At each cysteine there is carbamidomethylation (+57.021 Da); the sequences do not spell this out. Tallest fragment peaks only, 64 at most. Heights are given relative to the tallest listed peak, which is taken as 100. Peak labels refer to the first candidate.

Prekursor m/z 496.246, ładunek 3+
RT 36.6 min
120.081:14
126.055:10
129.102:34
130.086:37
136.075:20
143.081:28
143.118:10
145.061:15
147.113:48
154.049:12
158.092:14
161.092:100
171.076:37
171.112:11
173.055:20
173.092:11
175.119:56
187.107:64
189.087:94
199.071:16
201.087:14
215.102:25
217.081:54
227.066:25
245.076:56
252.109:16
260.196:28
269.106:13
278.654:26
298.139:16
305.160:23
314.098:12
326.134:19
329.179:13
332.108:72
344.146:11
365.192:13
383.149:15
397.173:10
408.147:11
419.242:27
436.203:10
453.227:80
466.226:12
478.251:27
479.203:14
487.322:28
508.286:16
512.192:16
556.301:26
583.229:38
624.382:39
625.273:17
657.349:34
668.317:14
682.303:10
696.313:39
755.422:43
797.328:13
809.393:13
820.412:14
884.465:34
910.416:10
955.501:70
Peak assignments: 147.11 y1 +K | 260.20 y2 +L | 487.32 y4 +NI | 624.38 y5 +H | 755.42 y6 +M | 884.47 y7 +E | 955.50 y8 +A | 478.25 y8^2+ | 189.09 b2 +TS | 129.10 y1-18 | 130.09 y1-17 | 171.08 b2-18 | 161.09 a2 | 314.10 SED-18 internal | 326.13 EDV-18 internal | 332.11 SED internal | 344.15 EDV internal | 365.19 HNI internal | 383.15 MHN internal | 512.19 EMHN internal
Candidate sequences:
1. TSEDVAEMHNILK	99%
PTMs: none
Calculated monoisotopic mass: 1485.7133 Da
Cleavages seen: 8 of 12
From protein: Phosphatidylinositol 5-phosphate 4-kinase type-2 alpha (PIP4K2A, P48426)
Organism: Homo sapiens
Measured neutral mass: 1485.716 Da
Order taken from the database: T1-S2, E3-V5, N10-I11

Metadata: Sample source (organism): Homo sapiens. Recorded for this sample: clinical group: histologically normal; time: adult; material: monocytes; extract: basic reversed-phase peptide fractionation; method: basic reversed-phase fractionation, LTQ Orbitrap Elite; fraction: 18. Fragmentation mode: HCD.